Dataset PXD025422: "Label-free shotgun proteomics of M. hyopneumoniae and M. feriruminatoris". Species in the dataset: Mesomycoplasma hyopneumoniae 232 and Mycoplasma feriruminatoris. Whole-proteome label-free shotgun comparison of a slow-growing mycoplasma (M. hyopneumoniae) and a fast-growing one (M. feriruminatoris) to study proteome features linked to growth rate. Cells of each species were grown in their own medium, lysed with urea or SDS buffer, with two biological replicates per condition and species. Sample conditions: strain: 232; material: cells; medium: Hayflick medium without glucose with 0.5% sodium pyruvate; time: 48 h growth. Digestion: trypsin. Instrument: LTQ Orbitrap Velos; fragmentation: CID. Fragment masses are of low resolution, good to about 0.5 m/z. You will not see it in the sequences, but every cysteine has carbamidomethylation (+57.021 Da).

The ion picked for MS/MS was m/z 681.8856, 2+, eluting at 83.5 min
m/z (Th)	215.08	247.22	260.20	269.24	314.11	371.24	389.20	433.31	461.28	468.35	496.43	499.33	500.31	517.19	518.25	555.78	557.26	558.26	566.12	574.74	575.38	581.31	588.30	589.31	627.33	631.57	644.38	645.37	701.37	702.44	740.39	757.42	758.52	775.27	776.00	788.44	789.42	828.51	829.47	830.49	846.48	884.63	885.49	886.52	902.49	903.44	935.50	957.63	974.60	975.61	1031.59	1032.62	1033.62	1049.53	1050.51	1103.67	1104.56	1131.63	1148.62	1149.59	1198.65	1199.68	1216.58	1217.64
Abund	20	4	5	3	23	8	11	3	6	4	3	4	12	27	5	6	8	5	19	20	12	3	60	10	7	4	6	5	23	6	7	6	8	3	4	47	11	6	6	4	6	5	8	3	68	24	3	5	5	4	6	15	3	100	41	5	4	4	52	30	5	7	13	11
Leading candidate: TLVFNSLAQEIK
Estimated probability: 99%
Share of listed intensity explained: 87%
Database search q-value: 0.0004
Observed mass: 1361.757 Da
Peak annotations:
- b2, 215.08
- y2, 260.20
- b3, 314.11
- y3-18, 371.24
- y3, 389.20
- a4, 433.31
- b4, 461.28
- y4-18, 499.33
- y4-17, 500.31
- y4, 517.19
- y4 isotope, 518.25
- b5-18, 557.26
- y10^2, 574.74
- b5, 575.38
- y5, 588.30
- y5 isotope, 589.31
- b6-18, 644.38
- y6, 701.37
- y6 isotope, 702.44
- b7-18, 757.42
- b7, 775.27
- y7, 788.44
- y7 isotope, 789.42
- b8-18, 828.51
- b8-17, 829.47
- b8-17 isotope, 830.49
- b8, 846.48
- y8-17, 885.49
- y8-17 isotope, 886.52
- y8, 902.49
- y8 isotope, 903.44
- b9, 974.60
- b9 isotope, 975.61
- y9-18, 1031.59
- y9, 1049.53
- y9 isotope, 1050.51
- b10, 1103.67
- b10 isotope, 1104.56
- y10-17, 1131.63
- y10, 1148.62
- y10 isotope, 1149.59
- b11-18, 1198.65
- b11-17, 1199.68
- b11, 1216.58
- b11 isotope, 1217.64